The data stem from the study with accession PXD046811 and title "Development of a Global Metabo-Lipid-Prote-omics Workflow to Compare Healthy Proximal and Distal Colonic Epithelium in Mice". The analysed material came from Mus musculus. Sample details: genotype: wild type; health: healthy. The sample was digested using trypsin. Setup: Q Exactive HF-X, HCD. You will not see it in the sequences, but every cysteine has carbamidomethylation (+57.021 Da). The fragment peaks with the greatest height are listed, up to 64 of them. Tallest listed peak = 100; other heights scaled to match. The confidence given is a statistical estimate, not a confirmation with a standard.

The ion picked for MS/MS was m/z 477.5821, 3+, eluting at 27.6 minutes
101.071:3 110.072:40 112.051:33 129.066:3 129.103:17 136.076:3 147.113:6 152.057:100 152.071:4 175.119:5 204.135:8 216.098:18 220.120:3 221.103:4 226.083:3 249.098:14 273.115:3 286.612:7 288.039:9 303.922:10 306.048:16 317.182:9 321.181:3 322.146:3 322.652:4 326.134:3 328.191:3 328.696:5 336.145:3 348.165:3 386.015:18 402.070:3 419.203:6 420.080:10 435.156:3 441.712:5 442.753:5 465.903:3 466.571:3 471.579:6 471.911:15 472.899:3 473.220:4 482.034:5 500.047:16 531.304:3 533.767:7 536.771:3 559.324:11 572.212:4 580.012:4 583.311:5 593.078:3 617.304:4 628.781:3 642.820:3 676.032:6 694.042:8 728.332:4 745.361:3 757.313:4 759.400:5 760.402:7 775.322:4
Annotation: y1 +K 147.113; y2 +G 204.135; y5 +EFH 617.304; y6 +Q 745.361; y7^2 +H 441.712; y9^2 +AL 533.767; y10^2 +V 583.311; b11^2 642.820; y1-H2O 129.103; y6-NH3 728.332; b2-NH3 249.098; b3-NH3 348.165; b4-NH3 419.203; b5-H2O 531.304; b9-H2O^2 536.771; a1 101.071; parent-H2O^3 471.579; parent-NH3^3 471.911; immonium H 110.072
Assignment: QHVALHQEFHGK (confident)
Mods: none
Molecular formula: C64H95N21O17
Share of listed intensity explained: 29%
Cleavages seen: 7 of 11
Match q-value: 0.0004
From protein: Protein FMC1 homolog (Fmc1, Q9CR13)
Residues: 75-86
Measured neutral mass: 1429.724 Da